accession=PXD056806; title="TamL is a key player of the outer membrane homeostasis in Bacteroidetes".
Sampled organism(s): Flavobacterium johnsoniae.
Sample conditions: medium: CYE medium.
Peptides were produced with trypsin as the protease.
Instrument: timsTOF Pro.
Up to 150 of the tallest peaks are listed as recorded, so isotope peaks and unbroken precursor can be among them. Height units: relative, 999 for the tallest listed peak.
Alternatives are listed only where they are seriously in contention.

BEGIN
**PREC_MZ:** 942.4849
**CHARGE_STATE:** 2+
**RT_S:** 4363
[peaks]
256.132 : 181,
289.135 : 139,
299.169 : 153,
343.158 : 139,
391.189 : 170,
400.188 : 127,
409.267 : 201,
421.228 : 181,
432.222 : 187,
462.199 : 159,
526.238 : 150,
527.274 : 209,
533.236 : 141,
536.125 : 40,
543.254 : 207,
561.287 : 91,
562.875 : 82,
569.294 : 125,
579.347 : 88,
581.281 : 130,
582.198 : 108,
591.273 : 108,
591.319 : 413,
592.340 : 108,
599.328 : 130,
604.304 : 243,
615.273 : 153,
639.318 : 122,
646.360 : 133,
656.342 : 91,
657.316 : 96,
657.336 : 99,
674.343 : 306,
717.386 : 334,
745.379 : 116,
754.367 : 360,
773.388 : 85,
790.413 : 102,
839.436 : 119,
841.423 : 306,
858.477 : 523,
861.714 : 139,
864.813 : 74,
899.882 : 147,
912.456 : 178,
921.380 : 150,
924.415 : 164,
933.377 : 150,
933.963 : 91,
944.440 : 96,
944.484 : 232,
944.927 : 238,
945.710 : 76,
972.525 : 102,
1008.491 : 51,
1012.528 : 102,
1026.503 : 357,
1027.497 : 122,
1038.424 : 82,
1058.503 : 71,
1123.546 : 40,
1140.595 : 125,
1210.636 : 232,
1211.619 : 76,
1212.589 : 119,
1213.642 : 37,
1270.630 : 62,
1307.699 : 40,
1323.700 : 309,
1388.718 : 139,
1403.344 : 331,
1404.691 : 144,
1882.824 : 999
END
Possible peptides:
1. AFNEVIALNASYGPVYR (prob. 99%)
PTMs: none; Monoisotopic mass: 1882.9577 Da; Matched intensity: 33%; Bonds covered: 8 of 16; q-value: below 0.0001; Protein's organism: Flavobacterium johnsoniae; Order taken from the database: A1-E4, S11-Y12, G13-R17
Ion assignments: 591.32 y5; 841.42 y7; 912.46 y8; 1026.50 y9; 1210.64 y11; 1323.70 y12; 462.20 b4; 674.34 b6; 745.38 b7; 858.48 b8; 972.53 b9; 1008.49 y9-18; 561.29 y10-18^2+; 543.25 b5-18; 656.34 b6-18; 657.32 b6-17; 646.36 a6; 933.96 precursor-17^2+; 299.17 internal ALN; 1027.50 y9 13C